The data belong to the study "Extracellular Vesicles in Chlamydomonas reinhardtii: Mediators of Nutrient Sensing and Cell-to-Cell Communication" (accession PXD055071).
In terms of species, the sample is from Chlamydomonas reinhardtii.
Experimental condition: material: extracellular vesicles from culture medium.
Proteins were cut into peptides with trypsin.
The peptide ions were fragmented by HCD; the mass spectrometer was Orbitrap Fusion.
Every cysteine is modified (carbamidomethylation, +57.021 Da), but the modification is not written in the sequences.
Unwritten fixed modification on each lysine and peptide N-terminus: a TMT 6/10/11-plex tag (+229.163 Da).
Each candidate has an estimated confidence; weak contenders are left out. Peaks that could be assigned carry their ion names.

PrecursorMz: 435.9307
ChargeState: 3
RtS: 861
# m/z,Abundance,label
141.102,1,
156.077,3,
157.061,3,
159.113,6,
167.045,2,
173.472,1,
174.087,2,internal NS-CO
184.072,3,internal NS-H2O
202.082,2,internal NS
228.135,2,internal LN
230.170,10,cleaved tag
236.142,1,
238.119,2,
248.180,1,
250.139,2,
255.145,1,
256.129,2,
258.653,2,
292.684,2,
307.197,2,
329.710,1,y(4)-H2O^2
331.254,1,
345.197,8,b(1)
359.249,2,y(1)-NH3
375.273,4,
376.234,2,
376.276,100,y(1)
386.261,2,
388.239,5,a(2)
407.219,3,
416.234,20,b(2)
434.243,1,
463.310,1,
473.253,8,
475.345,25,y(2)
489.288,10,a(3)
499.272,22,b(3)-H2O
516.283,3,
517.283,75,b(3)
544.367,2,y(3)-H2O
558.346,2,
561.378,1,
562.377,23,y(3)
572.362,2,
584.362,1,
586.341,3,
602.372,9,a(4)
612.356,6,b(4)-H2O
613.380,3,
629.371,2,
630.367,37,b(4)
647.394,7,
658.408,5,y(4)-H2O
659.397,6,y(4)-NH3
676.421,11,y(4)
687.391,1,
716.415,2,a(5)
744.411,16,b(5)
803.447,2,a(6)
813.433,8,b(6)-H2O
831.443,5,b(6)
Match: DATLNSVK
Probability: 99%
Mods: only the fixed ones; Molecular formula: C51[13C]8H102N12[15N]2O18; Theoretical neutral mass: 1304.7706 Da; Error: -0.2 ppm; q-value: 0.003; From protein: Uncharacterized protein (CHLRE_10g463370v5, A0A2K3DC16); Location: 69-76; Taxon: Chlamydomonas reinhardtii; Measured neutral mass: 1304.770 Da; Residues whose order the peaks leave open: none